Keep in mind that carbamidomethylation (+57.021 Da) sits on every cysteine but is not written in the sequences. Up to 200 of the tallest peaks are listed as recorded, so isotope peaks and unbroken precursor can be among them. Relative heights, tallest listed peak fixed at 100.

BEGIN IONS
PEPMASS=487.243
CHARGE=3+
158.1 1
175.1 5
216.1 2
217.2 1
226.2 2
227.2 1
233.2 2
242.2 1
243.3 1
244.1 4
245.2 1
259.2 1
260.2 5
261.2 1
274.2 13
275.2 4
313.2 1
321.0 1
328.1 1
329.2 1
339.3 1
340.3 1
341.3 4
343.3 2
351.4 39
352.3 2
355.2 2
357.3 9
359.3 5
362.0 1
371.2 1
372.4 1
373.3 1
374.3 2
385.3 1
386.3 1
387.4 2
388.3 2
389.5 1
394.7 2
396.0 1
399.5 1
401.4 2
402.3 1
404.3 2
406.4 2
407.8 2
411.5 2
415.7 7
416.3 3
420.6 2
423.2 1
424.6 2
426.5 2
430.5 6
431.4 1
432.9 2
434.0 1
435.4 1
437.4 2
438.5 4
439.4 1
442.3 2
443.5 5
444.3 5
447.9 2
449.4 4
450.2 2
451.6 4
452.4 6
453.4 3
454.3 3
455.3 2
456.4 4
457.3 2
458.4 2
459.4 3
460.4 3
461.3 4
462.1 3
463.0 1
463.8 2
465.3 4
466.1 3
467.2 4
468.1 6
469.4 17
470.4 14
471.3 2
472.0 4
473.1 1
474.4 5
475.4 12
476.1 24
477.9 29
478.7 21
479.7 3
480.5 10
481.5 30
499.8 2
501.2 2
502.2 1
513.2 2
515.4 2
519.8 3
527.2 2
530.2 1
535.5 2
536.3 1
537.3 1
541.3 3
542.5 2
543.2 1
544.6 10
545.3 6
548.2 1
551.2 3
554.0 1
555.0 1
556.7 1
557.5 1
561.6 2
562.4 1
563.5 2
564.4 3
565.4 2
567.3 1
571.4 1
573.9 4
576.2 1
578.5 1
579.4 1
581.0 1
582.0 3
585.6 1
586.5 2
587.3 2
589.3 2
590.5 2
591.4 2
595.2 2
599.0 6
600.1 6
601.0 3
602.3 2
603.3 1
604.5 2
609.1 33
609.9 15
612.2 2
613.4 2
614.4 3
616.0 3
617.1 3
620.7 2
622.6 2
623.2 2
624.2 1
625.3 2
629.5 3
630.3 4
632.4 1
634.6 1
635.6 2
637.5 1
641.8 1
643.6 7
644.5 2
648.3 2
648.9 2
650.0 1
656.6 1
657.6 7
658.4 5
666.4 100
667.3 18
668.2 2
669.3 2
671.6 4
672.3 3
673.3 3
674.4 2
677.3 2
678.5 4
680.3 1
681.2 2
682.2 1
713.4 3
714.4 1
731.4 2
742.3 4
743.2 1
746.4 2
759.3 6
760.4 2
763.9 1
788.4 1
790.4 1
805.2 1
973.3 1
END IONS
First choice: KNEEEEARDALR - confident, 99%
Modified residues: none
Cleavages seen: 7 of 11
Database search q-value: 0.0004
Measured neutral mass: 1458.707 Da
Order taken from the database: A7-D9, A10-L11
Fragment matches:
- y1, 175.1
- y6++, 351.4
- y3, 359.3
- y8++, 480.5
- p-H2O+++, 481.5
- b4, 501.2
- y9++, 544.6
- y10++, 609.1
- y11++, 666.4
- b6, 759.3
- b6 13C, 760.4

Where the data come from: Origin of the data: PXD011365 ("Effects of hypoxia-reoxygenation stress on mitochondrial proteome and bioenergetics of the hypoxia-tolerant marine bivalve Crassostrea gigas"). Material from Magallana gigas was analysed. Recorded for this sample: material: gill mitochondria; extract: phosphoprotein-enriched mitochondrial proteins. Proteolysis: trypsin. Low-resolution MS/MS; allow 0.5 m/z on fragment masses.